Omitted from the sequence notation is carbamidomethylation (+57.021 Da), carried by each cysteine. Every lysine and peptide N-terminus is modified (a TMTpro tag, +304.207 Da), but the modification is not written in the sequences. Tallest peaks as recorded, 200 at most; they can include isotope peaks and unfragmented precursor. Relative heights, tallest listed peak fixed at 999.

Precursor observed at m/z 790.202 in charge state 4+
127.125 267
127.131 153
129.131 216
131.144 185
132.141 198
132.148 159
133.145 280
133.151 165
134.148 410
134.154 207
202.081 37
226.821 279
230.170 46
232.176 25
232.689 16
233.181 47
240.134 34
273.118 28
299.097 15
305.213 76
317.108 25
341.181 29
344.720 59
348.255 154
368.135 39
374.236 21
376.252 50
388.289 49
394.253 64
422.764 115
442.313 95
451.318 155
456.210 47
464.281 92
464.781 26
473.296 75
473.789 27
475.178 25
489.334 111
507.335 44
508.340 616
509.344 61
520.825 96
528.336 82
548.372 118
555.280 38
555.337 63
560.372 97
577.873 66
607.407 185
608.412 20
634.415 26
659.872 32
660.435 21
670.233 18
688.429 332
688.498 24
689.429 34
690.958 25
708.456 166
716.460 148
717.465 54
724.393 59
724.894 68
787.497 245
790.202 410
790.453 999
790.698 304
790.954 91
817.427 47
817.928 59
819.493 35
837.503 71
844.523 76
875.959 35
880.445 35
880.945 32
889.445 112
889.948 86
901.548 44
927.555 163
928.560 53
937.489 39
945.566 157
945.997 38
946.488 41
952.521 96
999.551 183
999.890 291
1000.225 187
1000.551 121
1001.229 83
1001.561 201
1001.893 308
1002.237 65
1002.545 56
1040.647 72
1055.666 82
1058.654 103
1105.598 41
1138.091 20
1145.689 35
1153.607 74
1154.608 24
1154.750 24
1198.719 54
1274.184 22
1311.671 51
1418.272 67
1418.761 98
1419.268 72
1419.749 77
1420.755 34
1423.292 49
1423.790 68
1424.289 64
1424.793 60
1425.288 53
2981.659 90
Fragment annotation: y1 451.318, y2^2+ 442.313, y4 1055.666, y4^2+ 528.336, y5 1154.750, y5^2+ 577.873, y6^2+ 634.415, y7^2+ 690.958, b6^2+ 659.872, b7^2+ 724.393, b9^2+ 817.427, b11^2+ 889.445, b12^2+ 945.997, b13^2+ 1002.545, b16^2+ 1138.091, b11-18^2+ 880.445, b12-17^2+ 937.489, precursor^4+ 790.202, intact tag 305.213, reporter ion 127.125, reporter ion 127.131, reporter ion 129.131, reporter ion 131.144, reporter ion 132.141, reporter ion 132.148, reporter ion 133.145, reporter ion 133.151, reporter ion 134.148, reporter ion 134.154, b7^2+ 13C 724.894, precursor^4+ 13C 790.453, precursor^4+ 13C2 790.698, precursor^4+ 13C3 790.954, b9^2+ 13C 817.928, b11-18^2+ 13C 880.945, b11^2+ 13C 889.948
Ranked matches:
#1 EKYTGMEADGSLLVGDKK, probability 90%
Chemical formula: C115[13C]28H237N25[15N]8O42S
Explained intensity: 42%
Protein: Biotin--synthetase (birA, Q6MJL2)
Species: Bdellovibrio bacteriovorus
Measured neutral mass: 3156.779 Da
Order not fixed by the main ion series: E1-M6, A8-D9, G10-S11, G15-D16
Probably mixed in: AIAQVGTISANSDETVGK (3+, m/z 790.44): b2 489.334, y2 508.340, b3 560.372, y3 607.407, b4 688.429, y4 708.456, b5 787.497, y5 837.503, b6 844.523, b7 945.566, y6 952.521, b8 1058.654, b9 1145.689, y8 1153.607, y10 1311.671

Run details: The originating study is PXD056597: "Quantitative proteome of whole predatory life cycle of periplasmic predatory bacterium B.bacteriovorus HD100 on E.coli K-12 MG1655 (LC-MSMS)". In terms of species, the sample is from Bdellovibrio bacteriovorus HD100. Experimental condition: strain: HD100 and K-12 MG1655; material: cell pellet; genotype: wild type; medium: Ca/HEPES buffer. Proteins were digested with trypsin. Instrument = Orbitrap Fusion Lumos.